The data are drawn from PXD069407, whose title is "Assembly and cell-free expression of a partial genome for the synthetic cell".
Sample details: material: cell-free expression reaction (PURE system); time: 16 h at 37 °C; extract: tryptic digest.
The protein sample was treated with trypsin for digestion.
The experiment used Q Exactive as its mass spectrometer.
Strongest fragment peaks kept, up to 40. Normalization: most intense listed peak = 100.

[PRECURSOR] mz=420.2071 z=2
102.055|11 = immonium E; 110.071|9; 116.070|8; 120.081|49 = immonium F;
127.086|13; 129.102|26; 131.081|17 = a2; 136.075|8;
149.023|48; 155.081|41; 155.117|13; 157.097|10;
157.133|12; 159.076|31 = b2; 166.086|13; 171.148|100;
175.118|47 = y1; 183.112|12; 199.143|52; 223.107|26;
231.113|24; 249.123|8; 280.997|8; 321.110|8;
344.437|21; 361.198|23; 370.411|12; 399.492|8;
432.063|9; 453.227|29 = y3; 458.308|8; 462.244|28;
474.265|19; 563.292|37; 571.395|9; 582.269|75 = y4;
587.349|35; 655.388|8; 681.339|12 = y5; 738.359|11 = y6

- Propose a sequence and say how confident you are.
  TGVEMFR
Est. probability: 99%

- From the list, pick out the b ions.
  b2.

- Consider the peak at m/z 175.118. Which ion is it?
  The m/z 175.118 peak is y1, meaning the last residue (R), charge 1+.

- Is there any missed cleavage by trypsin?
  Zero.

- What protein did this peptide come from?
  Elongation factor Tu (tufA, P0A6N3, Escherichia coli), residues 257 to 263.